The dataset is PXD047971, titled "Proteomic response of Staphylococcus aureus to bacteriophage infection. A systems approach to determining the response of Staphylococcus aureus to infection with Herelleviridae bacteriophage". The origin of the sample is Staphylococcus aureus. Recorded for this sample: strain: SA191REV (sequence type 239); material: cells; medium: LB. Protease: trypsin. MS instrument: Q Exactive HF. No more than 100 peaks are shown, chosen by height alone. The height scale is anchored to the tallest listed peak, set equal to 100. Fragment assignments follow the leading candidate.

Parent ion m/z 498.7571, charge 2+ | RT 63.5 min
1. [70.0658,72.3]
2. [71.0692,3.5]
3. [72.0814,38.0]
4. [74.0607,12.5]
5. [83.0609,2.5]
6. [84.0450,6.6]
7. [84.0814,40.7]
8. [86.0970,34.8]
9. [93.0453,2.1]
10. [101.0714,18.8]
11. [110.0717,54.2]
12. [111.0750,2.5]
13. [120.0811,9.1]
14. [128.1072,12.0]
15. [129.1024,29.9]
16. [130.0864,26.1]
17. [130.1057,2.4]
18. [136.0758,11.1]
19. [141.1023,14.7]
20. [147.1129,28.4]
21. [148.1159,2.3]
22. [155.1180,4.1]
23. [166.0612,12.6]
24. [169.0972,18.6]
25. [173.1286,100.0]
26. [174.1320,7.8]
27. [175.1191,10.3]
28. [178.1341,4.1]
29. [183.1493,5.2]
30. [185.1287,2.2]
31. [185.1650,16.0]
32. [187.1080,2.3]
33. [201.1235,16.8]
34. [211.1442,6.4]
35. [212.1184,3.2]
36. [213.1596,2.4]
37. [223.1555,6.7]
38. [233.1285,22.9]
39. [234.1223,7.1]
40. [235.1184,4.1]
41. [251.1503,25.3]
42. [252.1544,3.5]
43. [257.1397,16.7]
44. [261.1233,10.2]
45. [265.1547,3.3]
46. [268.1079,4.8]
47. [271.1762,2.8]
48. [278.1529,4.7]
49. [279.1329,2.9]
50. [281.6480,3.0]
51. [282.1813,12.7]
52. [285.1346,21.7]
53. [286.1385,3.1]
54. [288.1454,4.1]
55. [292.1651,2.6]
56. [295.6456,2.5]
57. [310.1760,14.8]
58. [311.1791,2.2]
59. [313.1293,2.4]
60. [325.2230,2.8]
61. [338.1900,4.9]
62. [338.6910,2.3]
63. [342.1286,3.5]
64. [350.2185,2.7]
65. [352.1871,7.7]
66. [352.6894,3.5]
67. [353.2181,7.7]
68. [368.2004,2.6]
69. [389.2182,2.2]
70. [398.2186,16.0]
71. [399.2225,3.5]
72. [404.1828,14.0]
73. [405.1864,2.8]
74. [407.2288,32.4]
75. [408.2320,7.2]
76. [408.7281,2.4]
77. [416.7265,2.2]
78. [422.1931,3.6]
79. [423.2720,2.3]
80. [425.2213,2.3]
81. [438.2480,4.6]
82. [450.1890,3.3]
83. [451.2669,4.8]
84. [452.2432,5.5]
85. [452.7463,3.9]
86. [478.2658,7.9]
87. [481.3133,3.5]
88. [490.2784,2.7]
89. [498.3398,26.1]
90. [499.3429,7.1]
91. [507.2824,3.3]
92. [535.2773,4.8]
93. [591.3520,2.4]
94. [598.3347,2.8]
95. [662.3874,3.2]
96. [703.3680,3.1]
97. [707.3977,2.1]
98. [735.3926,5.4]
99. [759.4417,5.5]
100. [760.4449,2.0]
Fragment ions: y(1) = 147.1129, y(2) = 278.1529, y(3) = 425.2213, b(2) = 213.1596, y(1)-H2O = 129.1024, y(1)-NH3 = 130.0864, y(2)-NH3 = 261.1233, a(2) = 185.1650, immonium V = 72.0814, immonium T = 74.0607, immonium E-H2O = 84.0450, immonium K-NH3 = 84.0814, immonium L/I = 86.0970, immonium F = 120.0811, y(1)-H2O iso1 = 130.1057, y(1) iso1 = 148.1159
Possible sequences:
* VLEETFMK: about even